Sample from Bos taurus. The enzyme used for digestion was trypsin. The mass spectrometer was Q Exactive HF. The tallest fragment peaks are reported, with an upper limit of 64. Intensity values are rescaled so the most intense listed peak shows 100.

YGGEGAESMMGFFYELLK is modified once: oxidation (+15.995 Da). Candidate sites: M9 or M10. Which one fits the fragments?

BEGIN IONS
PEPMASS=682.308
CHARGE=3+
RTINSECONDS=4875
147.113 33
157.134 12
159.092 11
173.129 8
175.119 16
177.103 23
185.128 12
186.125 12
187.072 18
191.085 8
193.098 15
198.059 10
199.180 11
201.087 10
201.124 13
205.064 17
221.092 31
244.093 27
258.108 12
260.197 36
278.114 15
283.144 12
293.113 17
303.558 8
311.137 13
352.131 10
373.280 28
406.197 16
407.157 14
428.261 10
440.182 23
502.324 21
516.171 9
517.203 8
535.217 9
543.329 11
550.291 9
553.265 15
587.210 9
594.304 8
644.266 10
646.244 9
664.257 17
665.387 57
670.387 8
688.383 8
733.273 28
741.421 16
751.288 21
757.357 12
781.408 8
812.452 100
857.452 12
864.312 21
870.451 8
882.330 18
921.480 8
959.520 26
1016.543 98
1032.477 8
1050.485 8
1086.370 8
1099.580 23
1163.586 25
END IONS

Position of the modification: M10. Written out: YGGEGAESMM(ox)GFFYELLK. Judged by b9 at 882.330 and y9 at 1163.586, the fit is to M10 and not to M9.

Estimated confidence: 0.98
Annotated peaks: 812.452 -> y6, 1016.543 -> y8, 665.387 -> y5, 260.197 -> y2, 147.113 -> y1, 221.092 -> b2, 373.280 -> y3, 733.273 -> b8-H2O, 244.093 -> int GGE, 959.520 -> y7, 1163.586 -> y9, 1099.580 -> y9-CH4SO, 440.182 -> int FYE, 502.324 -> y4, 751.288 -> b8, 864.312 -> b9-H2O, 187.072 -> int GE, 882.330 -> b9, 664.257 -> b7, 293.113 -> int YE, 205.064 -> int M(ox)G, 406.197 -> int YEL, 278.114 -> b3, 193.098 -> a2, 553.265 -> int FYEL, 407.157 -> b4, 311.137 -> int FY, 283.144 -> int FY-CO, 258.108 -> int EGA, 201.087 -> int AE, 352.131 -> int M(ox)GF, 535.217 -> b6, 646.244 -> b7-H2O, 517.203 -> b6-H2O